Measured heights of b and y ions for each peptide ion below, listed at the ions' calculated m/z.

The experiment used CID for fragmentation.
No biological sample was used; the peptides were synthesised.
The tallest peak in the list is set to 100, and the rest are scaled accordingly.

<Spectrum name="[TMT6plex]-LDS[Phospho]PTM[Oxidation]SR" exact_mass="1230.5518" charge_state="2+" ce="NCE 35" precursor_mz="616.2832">
<mz>607.287 458.281 774.285 262.151 343.254 409.186 510.234 625.280 889.312 970.415 1057.447</mz>
<height>100 29 9 3 3 2 2 2 2 2 1</height>
<label>"y5" "b2" "y6" "y2" "b1" "y3" "y4" "b3" "y7" "b6" "b7"</label>
</Spectrum>

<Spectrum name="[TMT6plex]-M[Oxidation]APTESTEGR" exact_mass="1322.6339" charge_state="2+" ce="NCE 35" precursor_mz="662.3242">
<mz>549.263 876.406 947.443 1092.508 232.140 775.386 377.206 448.243 646.343 963.465 1149.530 862.418 462.231 678.305 545.295 361.183 474.225 438.707 779.353 390.180</mz>
<height>100 89 69 66 65 61 33 31 17 16 16 10 9 8 4 3 3 2 2 1</height>
<label>"y5" "y8" "y9" "b8" "y2" "b5" "b1" "b2" "b4" "b7" "b9" "b6" "y4" "y6" "b3" "y3" "y9 2+" "y8 2+" "y7" "y7 2+"</label>
</Spectrum>

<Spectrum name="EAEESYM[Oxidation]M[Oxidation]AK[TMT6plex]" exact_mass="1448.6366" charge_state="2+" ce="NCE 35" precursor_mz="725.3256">
<mz>376.276 741.384 594.348 991.479 447.313 1074.375 709.268 904.447 625.286 496.243 560.764 1120.522 1003.338 452.727 546.204 856.303 459.172 330.130 1320.601</mz>
<height>100 61 52 50 43 35 29 22 20 17 17 16 11 8 7 7 5 4 1</height>
<label>"y1" "y4" "y3" "y6" "y2" "b9" "b6" "y5" "y8 2+" "y6 2+" "y7 2+" "y7" "b8" "y5 2+" "b5" "b7" "b4" "b3" "y9"</label>
</Spectrum>

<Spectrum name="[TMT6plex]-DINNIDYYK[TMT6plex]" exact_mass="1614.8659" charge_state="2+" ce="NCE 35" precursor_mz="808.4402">
<mz>702.402 914.478 799.451 686.367 345.197 817.429 376.276 539.339 1158.599 1044.556 1077.541 572.324 1271.683 930.513 1240.605 458.281</mz>
<height>100 89 45 22 20 19 17 16 15 12 12 11 10 9 9 8</height>
<label>"y3" "b6" "b5" "b4" "b1" "y4" "y1" "y2" "y7" "y6" "b7" "b3" "y8" "y5" "b8" "b2"</label>
</Spectrum>

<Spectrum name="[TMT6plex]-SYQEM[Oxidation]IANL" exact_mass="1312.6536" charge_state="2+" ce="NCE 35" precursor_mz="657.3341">
<mz>1068.523 884.402 997.466 246.145 317.182 577.301 608.324 737.367 430.266 480.266 706.344</mz>
<height>100 76 65 30 19 16 16 14 11 5 3</height>
<label>"b7" "b5" "y8" "y2" "y3" "y5" "b3" "b4" "y4" "b2" "y6"</label>
</Spectrum>

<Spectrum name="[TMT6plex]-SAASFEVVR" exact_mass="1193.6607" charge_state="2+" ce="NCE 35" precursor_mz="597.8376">
<mz>822.419 921.488 1020.556 373.256 878.473 693.377 546.308 807.436 459.276 175.119 317.202 736.399 388.239 649.367 274.187 502.298 439.740</mz>
<height>100 70 54 51 26 20 19 19 16 14 13 13 11 5 4 3 2</height>
<label>"b6" "b7" "b8" "y3" "y8" "b5" "b4" "y7" "b3" "y1" "b1" "y6" "b2" "y5" "y2" "y4" "y8 2+"</label>
</Spectrum>

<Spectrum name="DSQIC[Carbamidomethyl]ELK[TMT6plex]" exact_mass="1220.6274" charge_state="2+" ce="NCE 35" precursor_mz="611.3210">
<mz>376.276 778.433 846.366 489.360 444.209 618.402 891.517 733.282 331.125 604.240 510.291 553.807 446.262 1019.576 389.720</mz>
<height>100 88 53 42 34 26 24 22 18 13 11 7 3 2 1</height>
<label>"y1" "y4" "b7" "y2" "b4" "y3" "y5" "b6" "b3" "b5" "y6 2+" "y7 2+" "y5 2+" "y6" "y4 2+"</label>
</Spectrum>